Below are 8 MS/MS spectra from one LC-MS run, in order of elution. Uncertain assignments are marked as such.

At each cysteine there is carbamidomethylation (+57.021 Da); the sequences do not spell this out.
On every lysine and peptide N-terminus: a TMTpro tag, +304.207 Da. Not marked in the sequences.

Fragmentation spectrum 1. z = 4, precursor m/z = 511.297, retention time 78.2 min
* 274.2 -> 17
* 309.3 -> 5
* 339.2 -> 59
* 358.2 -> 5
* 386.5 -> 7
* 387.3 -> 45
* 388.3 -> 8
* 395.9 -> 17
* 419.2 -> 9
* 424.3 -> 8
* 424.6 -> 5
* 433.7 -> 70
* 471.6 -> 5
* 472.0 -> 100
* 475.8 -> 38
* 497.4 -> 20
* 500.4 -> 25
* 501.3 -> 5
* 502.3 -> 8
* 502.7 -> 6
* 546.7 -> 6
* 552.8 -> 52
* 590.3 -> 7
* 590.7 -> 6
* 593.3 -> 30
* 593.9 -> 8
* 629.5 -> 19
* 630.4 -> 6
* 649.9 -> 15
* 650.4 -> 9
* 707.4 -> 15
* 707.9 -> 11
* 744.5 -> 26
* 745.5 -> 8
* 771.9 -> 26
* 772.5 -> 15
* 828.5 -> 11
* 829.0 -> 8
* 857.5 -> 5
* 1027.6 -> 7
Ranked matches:
- RREPGDGLLDELIVR (confident)
Theoretical neutral mass: 2041.1605 Da | Intensity explained: 66% | From protein: Putative cytochrome P450 (KY5_6369c, A0A291QIN3) | Species: Streptomyces formicae | Order not fixed by the main ion series: R1-R2, E3-D6, V14-R15
Peak assignments:
* 274.2 -> 17 = y2
* 309.3 -> 5 = b2^2
* 339.2 -> 59 = n/a
* 358.2 -> 5 = b7^3
* 386.5 -> 7 = n/a
* 387.3 -> 45 = y3
* 388.3 -> 8 = y3 isotope
* 395.9 -> 17 = n/a
* 419.2 -> 9 = n/a
* 424.3 -> 8 = n/a
* 424.6 -> 5 = n/a
* 433.7 -> 70 = b9^3
* 471.6 -> 5 = n/a
* 472.0 -> 100 = b10^3
* 475.8 -> 38 = n/a
* 497.4 -> 20 = n/a
* 500.4 -> 25 = y4
* 501.3 -> 5 = y4 isotope
* 502.3 -> 8 = n/a
* 502.7 -> 6 = n/a
* 546.7 -> 6 = n/a
* 552.8 -> 52 = b12^3
* 590.3 -> 7 = n/a
* 590.7 -> 6 = n/a
* 593.3 -> 30 = b8^2
* 593.9 -> 8 = n/a
* 629.5 -> 19 = y5
* 630.4 -> 6 = y5 isotope
* 649.9 -> 15 = b9^2
* 650.4 -> 9 = n/a
* 707.4 -> 15 = b10^2
* 707.9 -> 11 = n/a
* 744.5 -> 26 = y6
* 745.5 -> 8 = y6 isotope
* 771.9 -> 26 = b11^2
* 772.5 -> 15 = n/a
* 828.5 -> 11 = b12^2
* 829.0 -> 8 = n/a
* 857.5 -> 5 = y7
* 1027.6 -> 7 = y9

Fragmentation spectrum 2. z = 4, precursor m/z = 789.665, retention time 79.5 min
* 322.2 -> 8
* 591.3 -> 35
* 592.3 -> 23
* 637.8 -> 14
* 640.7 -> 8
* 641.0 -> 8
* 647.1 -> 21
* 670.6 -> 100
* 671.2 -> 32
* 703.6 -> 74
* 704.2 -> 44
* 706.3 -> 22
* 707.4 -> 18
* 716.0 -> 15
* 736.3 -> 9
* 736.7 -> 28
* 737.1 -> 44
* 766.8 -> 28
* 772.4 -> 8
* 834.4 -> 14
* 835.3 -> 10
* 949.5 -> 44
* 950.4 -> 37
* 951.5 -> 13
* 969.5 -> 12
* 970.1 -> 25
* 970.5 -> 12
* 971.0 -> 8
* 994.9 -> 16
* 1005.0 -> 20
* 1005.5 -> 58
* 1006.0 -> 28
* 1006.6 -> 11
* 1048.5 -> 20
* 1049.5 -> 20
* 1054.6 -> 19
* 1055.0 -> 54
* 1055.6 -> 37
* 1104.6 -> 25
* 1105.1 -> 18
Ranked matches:
- VGSALAQNLEQQGHTVAVVDQDPTAFR (fairly confident)
Theoretical neutral mass: 3154.6332 Da | Intensity explained: 26% | From protein: Trk system potassium uptake protein TrkA (KY5_6008c, A0A291QHN4) | Species: Streptomyces formicae | Order not fixed by the main ion series: V1-V16, P23-A25, F26-R27
Peak assignments:
* 322.2 -> 8 = y2
* 591.3 -> 35 = y5
* 592.3 -> 23 = n/a
* 637.8 -> 14 = n/a
* 640.7 -> 8 = n/a
* 641.0 -> 8 = n/a
* 647.1 -> 21 = n/a
* 670.6 -> 100 = n/a
* 671.2 -> 32 = n/a
* 703.6 -> 74 = n/a
* 704.2 -> 44 = n/a
* 706.3 -> 22 = y6
* 707.4 -> 18 = n/a
* 716.0 -> 15 = n/a
* 736.3 -> 9 = n/a
* 736.7 -> 28 = n/a
* 737.1 -> 44 = n/a
* 766.8 -> 28 = n/a
* 772.4 -> 8 = n/a
* 834.4 -> 14 = y7
* 835.3 -> 10 = n/a
* 949.5 -> 44 = y8
* 950.4 -> 37 = n/a
* 951.5 -> 13 = n/a
* 969.5 -> 12 = b16^2
* 970.1 -> 25 = n/a
* 970.5 -> 12 = n/a
* 971.0 -> 8 = n/a
* 994.9 -> 16 = n/a
* 1005.0 -> 20 = n/a
* 1005.5 -> 58 = b17^2
* 1006.0 -> 28 = n/a
* 1006.6 -> 11 = n/a
* 1048.5 -> 20 = y9
* 1049.5 -> 20 = n/a
* 1054.6 -> 19 = n/a
* 1055.0 -> 54 = b18^2
* 1055.6 -> 37 = n/a
* 1104.6 -> 25 = n/a
* 1105.1 -> 18 = n/a

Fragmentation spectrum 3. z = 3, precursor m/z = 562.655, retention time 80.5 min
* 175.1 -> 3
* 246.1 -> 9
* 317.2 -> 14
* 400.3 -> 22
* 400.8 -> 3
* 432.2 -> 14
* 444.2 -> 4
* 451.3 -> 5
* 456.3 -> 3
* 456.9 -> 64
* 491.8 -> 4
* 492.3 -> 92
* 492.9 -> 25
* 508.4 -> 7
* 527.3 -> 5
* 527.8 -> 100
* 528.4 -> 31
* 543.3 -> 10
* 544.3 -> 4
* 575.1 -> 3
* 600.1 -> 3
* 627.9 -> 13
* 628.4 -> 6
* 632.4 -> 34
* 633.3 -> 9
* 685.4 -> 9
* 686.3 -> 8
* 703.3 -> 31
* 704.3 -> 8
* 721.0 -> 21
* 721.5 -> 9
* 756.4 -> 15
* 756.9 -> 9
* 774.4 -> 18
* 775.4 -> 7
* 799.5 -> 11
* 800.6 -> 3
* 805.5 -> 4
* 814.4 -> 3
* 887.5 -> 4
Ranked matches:
- GGAPVILAAAEDAAR (confident)
Theoretical neutral mass: 1684.9433 Da | Intensity explained: 79% | From protein: Acetyltransferase (KY5_2410, A0A291Q7A0) | Species: Streptomyces formicae | Order not fixed by the main ion series: G1-I6, A10-E11
Peak assignments:
* 175.1 -> 3 = y1
* 246.1 -> 9 = y2
* 317.2 -> 14 = y3
* 400.3 -> 22 = b6^2
* 400.8 -> 3 = n/a
* 432.2 -> 14 = y4
* 444.2 -> 4 = y9^2
* 451.3 -> 5 = n/a
* 456.3 -> 3 = n/a
* 456.9 -> 64 = b7^2
* 491.8 -> 4 = n/a
* 492.3 -> 92 = b8^2
* 492.9 -> 25 = n/a
* 508.4 -> 7 = n/a
* 527.3 -> 5 = n/a
* 527.8 -> 100 = b9^2
* 528.4 -> 31 = n/a
* 543.3 -> 10 = y5-H2O
* 544.3 -> 4 = n/a
* 575.1 -> 3 = n/a
* 600.1 -> 3 = n/a
* 627.9 -> 13 = b11^2
* 628.4 -> 6 = n/a
* 632.4 -> 34 = y6
* 633.3 -> 9 = y6 isotope
* 685.4 -> 9 = b12^2
* 686.3 -> 8 = n/a
* 703.3 -> 31 = y7
* 704.3 -> 8 = y7 isotope
* 721.0 -> 21 = b13^2
* 721.5 -> 9 = n/a
* 756.4 -> 15 = n/a
* 756.9 -> 9 = b14^2
* 774.4 -> 18 = y8
* 775.4 -> 7 = y8 isotope
* 799.5 -> 11 = b6
* 800.6 -> 3 = b6 isotope
* 805.5 -> 4 = n/a
* 814.4 -> 3 = n/a
* 887.5 -> 4 = y9

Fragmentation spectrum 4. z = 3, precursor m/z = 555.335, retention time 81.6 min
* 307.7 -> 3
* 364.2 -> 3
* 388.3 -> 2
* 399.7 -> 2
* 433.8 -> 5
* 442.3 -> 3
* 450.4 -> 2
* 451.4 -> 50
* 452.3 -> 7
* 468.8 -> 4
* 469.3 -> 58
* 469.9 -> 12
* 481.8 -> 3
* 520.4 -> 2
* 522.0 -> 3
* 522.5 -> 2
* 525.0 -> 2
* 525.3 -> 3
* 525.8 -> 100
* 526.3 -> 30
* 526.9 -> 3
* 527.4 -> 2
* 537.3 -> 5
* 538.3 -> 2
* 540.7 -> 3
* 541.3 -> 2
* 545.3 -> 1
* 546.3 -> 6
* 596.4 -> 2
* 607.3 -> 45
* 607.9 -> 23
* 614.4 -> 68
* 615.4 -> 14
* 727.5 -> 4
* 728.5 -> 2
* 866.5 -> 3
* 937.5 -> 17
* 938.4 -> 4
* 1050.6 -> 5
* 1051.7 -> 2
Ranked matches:
- LYVGEALYK (confident)
Theoretical neutral mass: 1662.9842 Da | Intensity explained: 77% | From protein: Glycoside hydrolase (KY5_1385c, A0A291Q4G2) | Species: Streptomyces formicae | Order not fixed by the main ion series: L1-E5
Peak assignments:
* 307.7 -> 3 = y2^2
* 364.2 -> 3 = y3^2
* 388.3 -> 2 = n/a
* 399.7 -> 2 = n/a
* 433.8 -> 5 = b5^2
* 442.3 -> 3 = n/a
* 450.4 -> 2 = n/a
* 451.4 -> 50 = y1
* 452.3 -> 7 = y1 isotope
* 468.8 -> 4 = n/a
* 469.3 -> 58 = b6^2
* 469.9 -> 12 = n/a
* 481.8 -> 3 = n/a
* 520.4 -> 2 = n/a
* 522.0 -> 3 = n/a
* 522.5 -> 2 = n/a
* 525.0 -> 2 = n/a
* 525.3 -> 3 = n/a
* 525.8 -> 100 = b7^2
* 526.3 -> 30 = n/a
* 526.9 -> 3 = n/a
* 527.4 -> 2 = n/a
* 537.3 -> 5 = n/a
* 538.3 -> 2 = n/a
* 540.7 -> 3 = n/a
* 541.3 -> 2 = n/a
* 545.3 -> 1 = n/a
* 546.3 -> 6 = n/a
* 596.4 -> 2 = y2-H2O
* 607.3 -> 45 = b8^2
* 607.9 -> 23 = n/a
* 614.4 -> 68 = y2
* 615.4 -> 14 = y2 isotope
* 727.5 -> 4 = y3
* 728.5 -> 2 = y3 isotope
* 866.5 -> 3 = b5
* 937.5 -> 17 = b6
* 938.4 -> 4 = b6 isotope
* 1050.6 -> 5 = b7
* 1051.7 -> 2 = b7 isotope

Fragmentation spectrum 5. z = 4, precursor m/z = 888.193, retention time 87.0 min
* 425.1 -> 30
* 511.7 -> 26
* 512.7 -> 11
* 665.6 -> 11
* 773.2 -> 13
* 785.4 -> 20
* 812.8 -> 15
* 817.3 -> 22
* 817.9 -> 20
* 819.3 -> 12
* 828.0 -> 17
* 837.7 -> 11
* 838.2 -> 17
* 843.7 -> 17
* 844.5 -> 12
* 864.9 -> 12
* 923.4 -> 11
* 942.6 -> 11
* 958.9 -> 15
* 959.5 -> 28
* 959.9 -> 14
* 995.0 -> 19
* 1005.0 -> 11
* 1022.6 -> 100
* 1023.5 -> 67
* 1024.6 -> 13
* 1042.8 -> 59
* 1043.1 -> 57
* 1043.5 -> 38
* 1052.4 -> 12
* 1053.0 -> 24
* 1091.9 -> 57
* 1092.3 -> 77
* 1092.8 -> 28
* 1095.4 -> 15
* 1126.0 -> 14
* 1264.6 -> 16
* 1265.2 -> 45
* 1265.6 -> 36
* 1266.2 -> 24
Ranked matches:
- DTECLVPQDSLAPGGSGAYGGATVPHAVIFTTG (tentative)
Peak assignments:
* 425.1 -> 30 = y4
* 511.7 -> 26 = n/a
* 512.7 -> 11 = n/a
* 665.6 -> 11 = n/a
* 773.2 -> 13 = n/a
* 785.4 -> 20 = n/a
* 812.8 -> 15 = n/a
* 817.3 -> 22 = n/a
* 817.9 -> 20 = n/a
* 819.3 -> 12 = n/a
* 828.0 -> 17 = n/a
* 837.7 -> 11 = n/a
* 838.2 -> 17 = n/a
* 843.7 -> 17 = n/a
* 844.5 -> 12 = y18-H2O^2
* 864.9 -> 12 = n/a
* 923.4 -> 11 = b5
* 942.6 -> 11 = y9
* 958.9 -> 15 = n/a
* 959.5 -> 28 = y21^2
* 959.9 -> 14 = n/a
* 995.0 -> 19 = b17^2 or y22^2
* 1005.0 -> 11 = n/a
* 1022.6 -> 100 = b6
* 1023.5 -> 67 = b6 isotope
* 1024.6 -> 13 = n/a
* 1042.8 -> 59 = n/a
* 1043.1 -> 57 = n/a
* 1043.5 -> 38 = n/a
* 1052.4 -> 12 = n/a
* 1053.0 -> 24 = n/a
* 1091.9 -> 57 = n/a
* 1092.3 -> 77 = n/a
* 1092.8 -> 28 = n/a
* 1095.4 -> 15 = n/a
* 1126.0 -> 14 = n/a
* 1264.6 -> 16 = y27^2
* 1265.2 -> 45 = n/a
* 1265.6 -> 36 = n/a
* 1266.2 -> 24 = n/a

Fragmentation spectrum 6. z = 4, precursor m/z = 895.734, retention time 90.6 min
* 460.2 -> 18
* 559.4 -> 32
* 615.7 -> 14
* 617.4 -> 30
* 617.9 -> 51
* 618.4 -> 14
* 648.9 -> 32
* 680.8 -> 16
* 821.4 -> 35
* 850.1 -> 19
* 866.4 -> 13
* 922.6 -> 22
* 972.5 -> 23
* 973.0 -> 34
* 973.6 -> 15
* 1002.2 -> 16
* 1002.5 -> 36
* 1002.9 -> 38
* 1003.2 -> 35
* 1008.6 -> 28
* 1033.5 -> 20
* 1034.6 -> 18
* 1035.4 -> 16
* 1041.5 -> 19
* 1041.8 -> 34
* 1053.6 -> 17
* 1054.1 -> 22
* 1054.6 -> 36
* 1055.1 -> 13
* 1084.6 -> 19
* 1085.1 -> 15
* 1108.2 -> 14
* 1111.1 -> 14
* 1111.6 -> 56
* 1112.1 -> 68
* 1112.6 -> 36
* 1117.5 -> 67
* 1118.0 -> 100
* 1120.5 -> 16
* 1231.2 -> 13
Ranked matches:
- WKNPVPLTEGLVYDPAASGGCTVVEVGR (fairly confident)
Theoretical neutral mass: 3578.9052 Da | Intensity explained: 25% | From protein: Secreted protein (KY5_1819c, A0A291Q5S1) | Species: Streptomyces formicae | Order not fixed by the main ion series: W1-V5, P6-G10, P15-A17, G19-V23, E25-R28
Peak assignments:
* 460.2 -> 18 = y4
* 559.4 -> 32 = y5
* 615.7 -> 14 = n/a
* 617.4 -> 30 = n/a
* 617.9 -> 51 = b5^2
* 618.4 -> 14 = n/a
* 648.9 -> 32 = n/a
* 680.8 -> 16 = n/a
* 821.4 -> 35 = n/a
* 850.1 -> 19 = n/a
* 866.4 -> 13 = b10^2
* 922.6 -> 22 = b11^2
* 972.5 -> 23 = b12^2
* 973.0 -> 34 = n/a
* 973.6 -> 15 = n/a
* 1002.2 -> 16 = n/a
* 1002.5 -> 36 = n/a
* 1002.9 -> 38 = n/a
* 1003.2 -> 35 = n/a
* 1008.6 -> 28 = n/a
* 1033.5 -> 20 = y10
* 1034.6 -> 18 = n/a
* 1035.4 -> 16 = n/a
* 1041.5 -> 19 = n/a
* 1041.8 -> 34 = n/a
* 1053.6 -> 17 = b13^2
* 1054.1 -> 22 = n/a
* 1054.6 -> 36 = n/a
* 1055.1 -> 13 = n/a
* 1084.6 -> 19 = n/a
* 1085.1 -> 15 = n/a
* 1108.2 -> 14 = n/a
* 1111.1 -> 14 = n/a
* 1111.6 -> 56 = b14^2
* 1112.1 -> 68 = n/a
* 1112.6 -> 36 = n/a
* 1117.5 -> 67 = n/a
* 1118.0 -> 100 = n/a
* 1120.5 -> 16 = y11
* 1231.2 -> 13 = b17^2

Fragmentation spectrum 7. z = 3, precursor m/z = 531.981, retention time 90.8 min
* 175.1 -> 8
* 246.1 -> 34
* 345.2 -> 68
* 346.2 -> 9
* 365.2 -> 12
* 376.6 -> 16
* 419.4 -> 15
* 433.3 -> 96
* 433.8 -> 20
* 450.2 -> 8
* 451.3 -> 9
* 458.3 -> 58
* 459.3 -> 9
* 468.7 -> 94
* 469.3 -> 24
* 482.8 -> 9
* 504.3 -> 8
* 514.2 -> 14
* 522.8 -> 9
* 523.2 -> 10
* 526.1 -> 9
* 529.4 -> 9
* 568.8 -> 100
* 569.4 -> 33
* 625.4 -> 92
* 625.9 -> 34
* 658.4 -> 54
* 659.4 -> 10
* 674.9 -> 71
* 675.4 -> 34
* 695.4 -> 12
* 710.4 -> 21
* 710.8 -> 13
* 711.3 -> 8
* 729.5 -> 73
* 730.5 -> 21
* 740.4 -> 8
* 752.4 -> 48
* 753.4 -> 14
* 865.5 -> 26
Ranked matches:
- GIGYGIAEALVAR (confident)
Theoretical neutral mass: 1592.9211 Da | Intensity explained: 79% | From protein: Putative short chain oxidoreductase (KY5_1079c, A0A291Q3M2) | Species: Streptomyces formicae | Order not fixed by the main ion series: G1-Y4
Peak assignments:
* 175.1 -> 8 = y1
* 246.1 -> 34 = y2
* 345.2 -> 68 = y3
* 346.2 -> 9 = n/a
* 365.2 -> 12 = y7^2
* 376.6 -> 16 = n/a
* 419.4 -> 15 = n/a
* 433.3 -> 96 = b6^2
* 433.8 -> 20 = n/a
* 450.2 -> 8 = y9^2
* 451.3 -> 9 = n/a
* 458.3 -> 58 = y4
* 459.3 -> 9 = y4 isotope
* 468.7 -> 94 = b7^2
* 469.3 -> 24 = n/a
* 482.8 -> 9 = n/a
* 504.3 -> 8 = a3
* 514.2 -> 14 = n/a
* 522.8 -> 9 = y10-H2O^2
* 523.2 -> 10 = n/a
* 526.1 -> 9 = precursor-H2O^3
* 529.4 -> 9 = y5
* 568.8 -> 100 = b9^2
* 569.4 -> 33 = n/a
* 625.4 -> 92 = b10^2
* 625.9 -> 34 = n/a
* 658.4 -> 54 = y6
* 659.4 -> 10 = y6 isotope
* 674.9 -> 71 = b11^2
* 675.4 -> 34 = n/a
* 695.4 -> 12 = b4
* 710.4 -> 21 = b12^2
* 710.8 -> 13 = n/a
* 711.3 -> 8 = n/a
* 729.5 -> 73 = y7
* 730.5 -> 21 = y7 isotope
* 740.4 -> 8 = n/a
* 752.4 -> 48 = b5
* 753.4 -> 14 = b5 isotope
* 865.5 -> 26 = b6

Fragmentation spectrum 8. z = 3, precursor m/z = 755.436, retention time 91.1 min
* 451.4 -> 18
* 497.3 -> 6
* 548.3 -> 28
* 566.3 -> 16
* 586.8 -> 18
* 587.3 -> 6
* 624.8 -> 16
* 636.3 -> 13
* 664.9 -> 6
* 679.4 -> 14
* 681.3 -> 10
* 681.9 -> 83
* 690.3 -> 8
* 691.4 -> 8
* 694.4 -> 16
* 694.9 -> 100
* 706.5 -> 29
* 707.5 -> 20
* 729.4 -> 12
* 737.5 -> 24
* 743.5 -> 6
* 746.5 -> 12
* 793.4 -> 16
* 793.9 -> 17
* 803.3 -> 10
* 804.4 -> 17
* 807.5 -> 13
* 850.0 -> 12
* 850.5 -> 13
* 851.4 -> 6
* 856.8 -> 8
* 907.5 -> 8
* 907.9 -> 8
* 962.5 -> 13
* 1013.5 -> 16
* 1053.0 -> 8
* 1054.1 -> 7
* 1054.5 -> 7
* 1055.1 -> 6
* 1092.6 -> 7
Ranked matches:
- DRLPSLADVWQIDK (fairly confident)
Theoretical neutral mass: 2263.2822 Da | Intensity explained: 28% | From protein: Acyl-CoA synthetase (KY5_2116, A0A291Q6R7) | Species: Streptomyces formicae | Order not fixed by the main ion series: D1-D8
Peak assignments:
* 451.4 -> 18 = y1
* 497.3 -> 6 = y5^2
* 548.3 -> 28 = a2 or y2-H2O
* 566.3 -> 16 = y2
* 586.8 -> 18 = b8^2
* 587.3 -> 6 = n/a
* 624.8 -> 16 = n/a
* 636.3 -> 13 = b9^2
* 664.9 -> 6 = n/a
* 679.4 -> 14 = y3
* 681.3 -> 10 = n/a
* 681.9 -> 83 = n/a
* 690.3 -> 8 = n/a
* 691.4 -> 8 = n/a
* 694.4 -> 16 = n/a
* 694.9 -> 100 = n/a
* 706.5 -> 29 = n/a
* 707.5 -> 20 = n/a
* 729.4 -> 12 = b10^2
* 737.5 -> 24 = n/a
* 743.5 -> 6 = n/a
* 746.5 -> 12 = n/a
* 793.4 -> 16 = n/a
* 793.9 -> 17 = b11^2
* 803.3 -> 10 = n/a
* 804.4 -> 17 = n/a
* 807.5 -> 13 = y4
* 850.0 -> 12 = b12^2
* 850.5 -> 13 = n/a
* 851.4 -> 6 = n/a
* 856.8 -> 8 = n/a
* 907.5 -> 8 = b13^2
* 907.9 -> 8 = n/a
* 962.5 -> 13 = n/a
* 1013.5 -> 16 = n/a
* 1053.0 -> 8 = n/a
* 1054.1 -> 7 = n/a
* 1054.5 -> 7 = n/a
* 1055.1 -> 6 = n/a
* 1092.6 -> 7 = y6

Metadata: Material from Streptomyces formicae was analysed. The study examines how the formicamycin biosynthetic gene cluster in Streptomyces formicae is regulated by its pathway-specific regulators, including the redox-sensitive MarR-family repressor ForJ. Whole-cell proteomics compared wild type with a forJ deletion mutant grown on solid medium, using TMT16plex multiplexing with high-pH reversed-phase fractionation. Sample conditions: material: whole-cell biomass; medium: SFM agar; time: 5 days growth. The protein sample was treated with trypsin for digestion. MS2 spectra: CID, acquired on Orbitrap Eclipse. Fragment tolerance: 0.5 m/z.